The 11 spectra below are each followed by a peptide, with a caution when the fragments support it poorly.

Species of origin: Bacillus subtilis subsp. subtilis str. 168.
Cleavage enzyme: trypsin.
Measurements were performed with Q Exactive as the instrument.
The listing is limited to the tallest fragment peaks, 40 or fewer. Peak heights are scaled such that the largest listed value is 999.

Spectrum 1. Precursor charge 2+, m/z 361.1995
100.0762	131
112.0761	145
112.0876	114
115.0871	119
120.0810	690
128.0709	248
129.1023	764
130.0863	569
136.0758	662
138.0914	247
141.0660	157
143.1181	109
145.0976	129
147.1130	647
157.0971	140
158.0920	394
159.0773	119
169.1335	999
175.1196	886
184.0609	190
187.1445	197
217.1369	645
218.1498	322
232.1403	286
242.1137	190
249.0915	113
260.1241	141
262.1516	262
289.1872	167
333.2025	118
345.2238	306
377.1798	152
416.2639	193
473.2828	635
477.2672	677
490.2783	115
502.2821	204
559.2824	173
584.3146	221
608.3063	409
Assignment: IMSTAAK
Certainty: 0.95
PTMs: none
Molecular formula: C30H56N8O10S
Monoisotopic mass: 720.3840 Da
Precursor mass error: +0.6 ppm
Taxon: Bacillus subtilis
Stretches of unproven order: S3-T4
Explained peaks: [(129.1023, "y1-H2O"), (130.0863, "y1-NH3"), (147.1130, "y1"), (217.1369, "a2"), (218.1498, "y2"), (242.1137, "int. STA-H2O"), (260.1241, "int. STA"), (289.1872, "y3"), (477.2672, "y5"), (608.3063, "y6")]

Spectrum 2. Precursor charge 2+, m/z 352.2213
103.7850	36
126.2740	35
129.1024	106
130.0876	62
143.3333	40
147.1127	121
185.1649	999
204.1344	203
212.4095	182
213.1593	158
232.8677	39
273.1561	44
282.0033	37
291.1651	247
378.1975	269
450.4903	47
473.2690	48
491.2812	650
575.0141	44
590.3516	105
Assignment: LVLSSGK
Certainty: 0.90
Other candidates: LVISSGK (prob. 0.05)
These differ only by I and L, which have the same mass.
PTMs: none
Molecular formula: C31H58N8O10
Monoisotopic mass: 702.4276 Da
Precursor mass error: +0.6 ppm
Stretches of unproven order: none
Explained peaks for the leading candidate: [(129.1024, "y1-H2O"), (130.0876, "y1-NH3"), (147.1127, "y1"), (185.1649, "a2"), (204.1344, "y2"), (213.1593, "b2"), (273.1561, "y3-H2O"), (291.1651, "y3"), (378.1975, "y4"), (473.2690, "y5-H2O"), (491.2812, "y5"), (590.3516, "y6")]

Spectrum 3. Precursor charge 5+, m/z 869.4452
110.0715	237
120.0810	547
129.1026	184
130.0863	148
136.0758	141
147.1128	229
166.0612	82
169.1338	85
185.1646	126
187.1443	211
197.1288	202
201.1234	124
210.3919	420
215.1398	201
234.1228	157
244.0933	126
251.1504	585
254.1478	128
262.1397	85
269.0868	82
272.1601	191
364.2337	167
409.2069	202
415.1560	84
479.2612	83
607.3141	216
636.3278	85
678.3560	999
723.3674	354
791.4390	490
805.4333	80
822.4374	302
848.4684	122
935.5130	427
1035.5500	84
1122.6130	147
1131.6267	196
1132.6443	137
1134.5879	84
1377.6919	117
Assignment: LHIDGAAIGNNEGITLPHEELAALYDHAEFPVIVSNLFDK
Certainty: 0.90
PTMs: none
Molecular formula: C197H300N50O61
Monoisotopic mass: 4342.1910 Da
Precursor mass error: -0.3 ppm
Taxon: Bacillus subtilis
Stretches of unproven order: L1-H2, G5-A6, N10-L16, P17-V32, N36-L37
Explained peaks: [(110.0715, "imm. H"), (120.0810, "imm. F"), (129.1026, "y1-H2O"), (130.0863, "y1-NH3"), (136.0758, "imm. Y"), (147.1128, "y1"), (169.1338, "int. PV-CO"), (187.1443, "int. IT-CO"), (197.1288, "int. PV"), (215.1398, "int. IT"), (244.0933, "int. NE"), (251.1504, "b2"), (254.1478, "int. GIT-H2O"), (262.1397, "y2"), (272.1601, "int. GIT"), (364.2337, "b3"), (409.2069, "y3"), (415.1560, "int. GNNE"), (479.2612, "b4"), (607.3141, "b6"), (636.3278, "y5"), (678.3560, "b7"), (723.3674, "y6"), (791.4390, "b8"), (822.4374, "y7"), (848.4684, "b9"), (935.5130, "y8"), (1377.6919, "y24++")]

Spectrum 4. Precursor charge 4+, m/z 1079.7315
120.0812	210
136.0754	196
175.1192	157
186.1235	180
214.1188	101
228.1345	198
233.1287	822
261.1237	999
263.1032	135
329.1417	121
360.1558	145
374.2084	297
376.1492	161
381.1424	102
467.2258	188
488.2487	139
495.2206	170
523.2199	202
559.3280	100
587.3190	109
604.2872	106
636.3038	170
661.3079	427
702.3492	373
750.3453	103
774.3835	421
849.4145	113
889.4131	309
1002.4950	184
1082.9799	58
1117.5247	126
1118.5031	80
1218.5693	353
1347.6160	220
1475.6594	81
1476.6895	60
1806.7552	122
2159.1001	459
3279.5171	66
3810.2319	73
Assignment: FDPYINVDPGTM[Oxidation]SPYQHGEVFVTDDGAETDLDLGHYER
Certainty: 0.95
PTMs: oxidation on M12
Molecular formula: C190H271N47O67S
Monoisotopic mass: 4314.8964 Da
Precursor mass error: +0.1 ppm
Taxon: Bacillus subtilis
Stretches of unproven order: F1-D2, D8-G10, T11-E19, V20-V22, T23-D25, G26-A27, Y36-E37
Explained peaks: [(120.0812, "imm. F"), (136.0754, "imm. Y"), (175.1192, "y1"), (186.1235, "int. NV-CO"), (214.1188, "int. NV"), (228.1345, "int. IN"), (233.1287, "int. PY-CO"), (261.1237, "int. PY"), (263.1032, "b2"), (329.1417, "int. NVD"), (360.1558, "b3"), (374.2084, "int. PYI"), (376.1492, "int. DPY"), (467.2258, "y3"), (488.2487, "int. PYIN"), (495.2206, "a4"), (523.2199, "b4"), (587.3190, "int. PYINV"), (604.2872, "y4"), (636.3038, "b5"), (661.3079, "y5"), (702.3492, "int. PYINVD"), (750.3453, "b6"), (774.3835, "y6"), (849.4145, "b7"), (889.4131, "y7"), (1002.4950, "y8"), (1082.9799, "b19++"), (1117.5247, "y9"), (1118.5031, "b10"), (1218.5693, "y10"), (1347.6160, "y11"), (1475.6594, "y13"), (1806.7552, "y16")]

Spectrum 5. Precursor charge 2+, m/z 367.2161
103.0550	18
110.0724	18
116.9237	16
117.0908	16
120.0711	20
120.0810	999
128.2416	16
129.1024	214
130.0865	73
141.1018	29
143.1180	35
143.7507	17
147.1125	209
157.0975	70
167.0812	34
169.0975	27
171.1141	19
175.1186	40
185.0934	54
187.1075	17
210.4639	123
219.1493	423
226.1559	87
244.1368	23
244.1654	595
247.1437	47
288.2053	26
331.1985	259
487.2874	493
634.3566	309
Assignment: VFGVSPK
Certainty: 0.90
PTMs: none
Molecular formula: C35H56N8O9
Monoisotopic mass: 732.4170 Da
Precursor mass error: +0.8 ppm
Taxon: Bacillus subtilis
Stretches of unproven order: G3-V4
Explained peaks: [(120.0810, "imm. F"), (129.1024, "y1-H2O"), (130.0865, "y1-NH3"), (147.1125, "y1"), (157.0975, "int. GV"), (167.0812, "int. SP-H2O"), (169.0975, "int. VS-H2O"), (185.0934, "int. SP"), (187.1075, "int. VS"), (219.1493, "a2"), (226.1559, "y2-H2O"), (244.1654, "y2"), (247.1437, "b2"), (331.1985, "y3"), (487.2874, "y5"), (634.3566, "y6")]

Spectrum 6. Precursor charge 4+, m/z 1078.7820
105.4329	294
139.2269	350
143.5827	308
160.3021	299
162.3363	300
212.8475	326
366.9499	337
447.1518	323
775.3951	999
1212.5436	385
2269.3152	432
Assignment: TTDVTGIIHLPEGVEMVMPGDNTEMNVELISTIAIEEGTR
Certainty: 0.60
Explained peaks: [(775.3951, "y7")]

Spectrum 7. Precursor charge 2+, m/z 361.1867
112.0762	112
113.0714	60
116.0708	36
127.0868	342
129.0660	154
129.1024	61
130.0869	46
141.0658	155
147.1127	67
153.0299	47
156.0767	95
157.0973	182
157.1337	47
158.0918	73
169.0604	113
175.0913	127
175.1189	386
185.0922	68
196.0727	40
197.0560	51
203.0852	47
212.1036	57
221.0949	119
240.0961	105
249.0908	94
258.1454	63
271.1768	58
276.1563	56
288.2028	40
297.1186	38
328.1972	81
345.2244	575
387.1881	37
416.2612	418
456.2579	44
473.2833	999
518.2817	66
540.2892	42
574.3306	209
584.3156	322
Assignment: M[Oxidation]TGAGLR
Certainty: 0.98
PTMs: oxidation on M1
Molecular formula: C28H52N10O10S
Monoisotopic mass: 720.3589 Da
Precursor mass error: -0.0 ppm
Taxon: Bacillus subtilis
Stretches of unproven order: none
Explained peaks: [(129.0660, "int. GA"), (158.0918, "y1-NH3"), (175.1189, "y1"), (185.0922, "b2-CH4SO"), (221.0949, "a2"), (249.0908, "b2"), (271.1768, "y2-NH3"), (288.2028, "y2"), (328.1972, "y3-NH3"), (345.2244, "y3"), (416.2612, "y4"), (456.2579, "y5-NH3"), (473.2833, "y5"), (574.3306, "y6")]

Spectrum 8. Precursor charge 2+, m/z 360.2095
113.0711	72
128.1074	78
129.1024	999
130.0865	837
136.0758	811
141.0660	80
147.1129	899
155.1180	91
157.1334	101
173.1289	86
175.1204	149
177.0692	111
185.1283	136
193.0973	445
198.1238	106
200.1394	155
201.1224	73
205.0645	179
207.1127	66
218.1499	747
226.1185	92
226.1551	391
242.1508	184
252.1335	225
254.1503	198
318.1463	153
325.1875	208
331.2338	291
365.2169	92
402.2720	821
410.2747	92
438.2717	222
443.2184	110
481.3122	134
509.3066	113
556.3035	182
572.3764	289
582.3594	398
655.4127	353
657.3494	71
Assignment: M[Oxidation]GIALAK
Certainty: 0.98
PTMs: oxidation on M1
Molecular formula: C31H58N8O9S
Monoisotopic mass: 718.4047 Da
Precursor mass error: -0.4 ppm
Taxon: Bacillus subtilis
Stretches of unproven order: none
Explained peaks: [(129.1024, "y1-H2O"), (130.0865, "y1-NH3"), (141.0660, "b2-CH4SO"), (147.1129, "y1"), (157.1334, "int. IA-CO"), (177.0692, "a2"), (185.1283, "int. IA"), (200.1394, "y2-H2O"), (201.1224, "y2-NH3"), (205.0645, "b2"), (218.1499, "y2"), (242.1508, "int. GIA"), (254.1503, "b3-CH4SO"), (318.1463, "b3"), (325.1875, "b4-CH4SO"), (331.2338, "y3"), (402.2720, "y4"), (438.2717, "b5-CH4SO"), (509.3066, "b6-CH4SO"), (572.3764, "y6")]

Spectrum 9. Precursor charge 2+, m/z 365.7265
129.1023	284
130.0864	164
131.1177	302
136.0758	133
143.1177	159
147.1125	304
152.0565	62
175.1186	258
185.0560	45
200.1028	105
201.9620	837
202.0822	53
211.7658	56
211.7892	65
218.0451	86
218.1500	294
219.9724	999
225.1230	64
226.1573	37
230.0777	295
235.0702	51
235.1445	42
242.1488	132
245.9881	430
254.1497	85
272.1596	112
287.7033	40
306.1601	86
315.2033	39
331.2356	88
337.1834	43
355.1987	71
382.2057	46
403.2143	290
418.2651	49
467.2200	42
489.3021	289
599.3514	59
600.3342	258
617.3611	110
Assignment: IQASIAK
Certainty: 0.95
PTMs: none
Molecular formula: C32H59N9O10
Monoisotopic mass: 729.4385 Da
Precursor mass error: -0.1 ppm
Taxon: Bacillus subtilis
Stretches of unproven order: none
Explained peaks: [(129.1023, "y1-H2O"), (130.0864, "y1-NH3"), (147.1125, "y1"), (218.1500, "y2"), (225.1230, "b2-NH3"), (242.1488, "b2"), (254.1497, "int. ASI-H2O"), (272.1596, "int. ASI"), (331.2356, "y3"), (382.2057, "b4-H2O"), (418.2651, "y4"), (489.3021, "y5"), (599.3514, "y6-H2O"), (600.3342, "y6-NH3"), (617.3611, "y6")]

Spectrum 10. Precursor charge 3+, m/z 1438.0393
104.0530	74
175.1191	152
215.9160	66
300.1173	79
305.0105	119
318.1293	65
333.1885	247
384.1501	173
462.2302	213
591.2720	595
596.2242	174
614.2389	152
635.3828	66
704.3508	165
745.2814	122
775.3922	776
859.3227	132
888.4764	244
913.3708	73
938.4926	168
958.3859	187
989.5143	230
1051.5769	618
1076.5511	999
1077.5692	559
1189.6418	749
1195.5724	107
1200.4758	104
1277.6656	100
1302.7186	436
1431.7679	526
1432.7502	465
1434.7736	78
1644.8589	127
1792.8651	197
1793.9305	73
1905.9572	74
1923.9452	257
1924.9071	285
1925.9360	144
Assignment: TTDVTGIIHLPEGVEMVMPGDNTEMNVELISTIAIEEGTR
Certainty: 0.90
PTMs: none
Molecular formula: C183H303N47O66S3
Monoisotopic mass: 4311.0960 Da
Precursor mass error: +0.0 ppm
Taxon: Bacillus subtilis
Stretches of unproven order: T1-D3, V4-H9, P11-E12, G13-M18, P19-M25, N26-V27, G38-T39
Explained peaks: [(104.0530, "imm. M"), (175.1191, "y1"), (300.1173, "b3-H2O"), (318.1293, "b3"), (333.1885, "y3"), (384.1501, "int. PGDN"), (462.2302, "y4"), (591.2720, "y5"), (614.2389, "int. PGDNTE"), (704.3508, "y6"), (775.3922, "y7"), (888.4764, "y8"), (938.4926, "b9"), (989.5143, "y9"), (1051.5769, "b10"), (1076.5511, "y10"), (1077.5692, "y10 isotope"), (1189.6418, "y11"), (1195.5724, "b23-H2O++"), (1277.6656, "b12"), (1302.7186, "y12"), (1431.7679, "y13"), (1432.7502, "y13 isotope"), (1644.8589, "y15"), (1905.9572, "b18-H2O"), (1923.9452, "b18"), (1925.9360, "b36++")]

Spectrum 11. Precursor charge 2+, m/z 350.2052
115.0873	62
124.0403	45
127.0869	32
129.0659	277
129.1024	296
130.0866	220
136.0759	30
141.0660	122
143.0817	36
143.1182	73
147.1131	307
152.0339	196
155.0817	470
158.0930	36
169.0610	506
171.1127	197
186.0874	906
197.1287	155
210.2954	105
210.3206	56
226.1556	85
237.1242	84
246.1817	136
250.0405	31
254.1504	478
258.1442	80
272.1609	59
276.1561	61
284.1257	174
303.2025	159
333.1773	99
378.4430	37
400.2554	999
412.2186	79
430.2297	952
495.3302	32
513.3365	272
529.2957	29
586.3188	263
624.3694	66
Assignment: IGVPGEK
Certainty: 0.98
PTMs: none
Molecular formula: C31H54N8O10
Monoisotopic mass: 698.3963 Da
Precursor mass error: -0.6 ppm
Taxon: Bacillus subtilis
Stretches of unproven order: none
Explained peaks: [(129.1024, "y1-H2O"), (130.0866, "y1-NH3"), (143.1182, "a2"), (147.1131, "y1"), (171.1127, "b2"), (254.1504, "int. GVP"), (258.1442, "y2-H2O"), (276.1561, "y2"), (284.1257, "int. PGE"), (333.1773, "y3"), (412.2186, "y4-H2O"), (430.2297, "y4"), (529.2957, "y5"), (586.3188, "y6")]